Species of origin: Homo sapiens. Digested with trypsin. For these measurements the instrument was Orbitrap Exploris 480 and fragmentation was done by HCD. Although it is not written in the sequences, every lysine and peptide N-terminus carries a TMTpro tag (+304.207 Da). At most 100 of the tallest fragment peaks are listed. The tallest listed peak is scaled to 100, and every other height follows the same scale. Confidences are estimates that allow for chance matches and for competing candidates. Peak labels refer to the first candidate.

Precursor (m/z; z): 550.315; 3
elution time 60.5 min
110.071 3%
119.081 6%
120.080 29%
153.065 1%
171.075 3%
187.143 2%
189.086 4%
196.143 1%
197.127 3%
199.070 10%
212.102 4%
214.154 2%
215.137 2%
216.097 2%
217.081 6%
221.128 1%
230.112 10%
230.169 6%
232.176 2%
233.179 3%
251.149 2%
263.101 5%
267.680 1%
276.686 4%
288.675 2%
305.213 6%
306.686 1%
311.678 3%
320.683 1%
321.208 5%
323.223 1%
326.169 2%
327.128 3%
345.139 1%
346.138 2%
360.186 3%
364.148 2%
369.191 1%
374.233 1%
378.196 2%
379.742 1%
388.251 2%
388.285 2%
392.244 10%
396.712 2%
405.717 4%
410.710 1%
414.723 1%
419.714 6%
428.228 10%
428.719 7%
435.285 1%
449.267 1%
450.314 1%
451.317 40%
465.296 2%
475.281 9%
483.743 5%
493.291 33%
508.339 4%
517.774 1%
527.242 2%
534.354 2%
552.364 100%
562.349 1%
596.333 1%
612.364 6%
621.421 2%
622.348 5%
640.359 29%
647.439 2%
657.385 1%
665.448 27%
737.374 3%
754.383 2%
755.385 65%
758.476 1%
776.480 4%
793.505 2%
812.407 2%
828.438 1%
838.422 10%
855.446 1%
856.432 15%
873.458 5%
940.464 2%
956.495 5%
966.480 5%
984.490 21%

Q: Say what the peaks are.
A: 451.317 is y(1) +K | 552.364 is y(2) +T | 276.686 is y(2)++ | 665.448 is y(3) +I | 793.505 is y(4) +Q | 392.244 is b(1) +S | 493.291 is b(2) +T | 640.359 is b(3) +F | 755.385 is b(4) +D | 856.432 is b(5) +T | 984.490 is b(6) +Q | 534.354 is y(2)-H2O | 267.680 is y(2)-H2O++ | 647.439 is y(3)-H2O | 776.480 is y(4)-NH3 | 388.251 is y(4)-H2O++ | 475.281 is b(2)-H2O | 622.348 is b(3)-H2O | 737.374 is b(4)-H2O | 838.422 is b(5)-H2O | 966.480 is b(6)-H2O | 465.296 is a(2) | 612.364 is a(3) | 828.438 is a(5) | 956.495 is a(6) | 187.143 is internal IT-CO | 189.086 is internal DT-CO | 197.127 is internal IT-H2O | 199.070 is internal DT-H2O | 212.102 is internal TQ-H2O | 215.137 is internal IT | 217.081 is internal DT | 230.112 is internal TQ | 263.101 is internal FD | 327.128 is internal DTQ-H2O | 345.139 is internal DTQ | 346.138 is internal TFD-H2O | 364.148 is internal TFD | 120.080 is F immonium | 305.213 is whole tag

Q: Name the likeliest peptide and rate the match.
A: STFDTQITK
Confidence: 99%

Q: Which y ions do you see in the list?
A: y1, y2, y3 and y4.

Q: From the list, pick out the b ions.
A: b1, b2, b3, b4, b5 and b6.

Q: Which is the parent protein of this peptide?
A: DNA-dependent protein kinase catalytic subunit (PRKDC, P78527), residues 1861 to 1869.

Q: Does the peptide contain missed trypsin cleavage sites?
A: None.